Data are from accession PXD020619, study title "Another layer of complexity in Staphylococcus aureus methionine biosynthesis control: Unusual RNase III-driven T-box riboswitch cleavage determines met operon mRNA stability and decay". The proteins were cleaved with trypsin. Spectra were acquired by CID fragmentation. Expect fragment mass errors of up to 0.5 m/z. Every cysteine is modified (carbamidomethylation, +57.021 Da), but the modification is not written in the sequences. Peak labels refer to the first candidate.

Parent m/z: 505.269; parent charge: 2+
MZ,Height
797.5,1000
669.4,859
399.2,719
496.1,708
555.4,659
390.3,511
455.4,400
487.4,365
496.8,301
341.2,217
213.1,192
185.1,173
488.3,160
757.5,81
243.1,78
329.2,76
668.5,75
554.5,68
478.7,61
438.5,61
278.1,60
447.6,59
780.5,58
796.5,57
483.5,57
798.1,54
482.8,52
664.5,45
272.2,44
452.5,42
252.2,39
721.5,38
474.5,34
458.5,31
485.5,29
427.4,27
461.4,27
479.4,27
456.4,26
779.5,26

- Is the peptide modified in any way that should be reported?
  Yes, specifically a heavy SILAC label on R9.

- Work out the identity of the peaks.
  y1 or a2 (185.1), b2 (213.1), y2 (272.2), y3 (329.2), b3 (341.2), y7++ (399.2), a4 (427.4), b4 (455.4), b4 M+1 (456.4), precursor-H2O++ (496.1), y5 (555.4), b6-NH3 (664.5), y6 (669.4), b7-NH3 (721.5), y7-H2O (779.5), y7-NH3 (780.5), y7 (797.5)

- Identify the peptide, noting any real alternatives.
  VIQNPEGSR[Label:13C(6)15N(4)]
Probability: 99%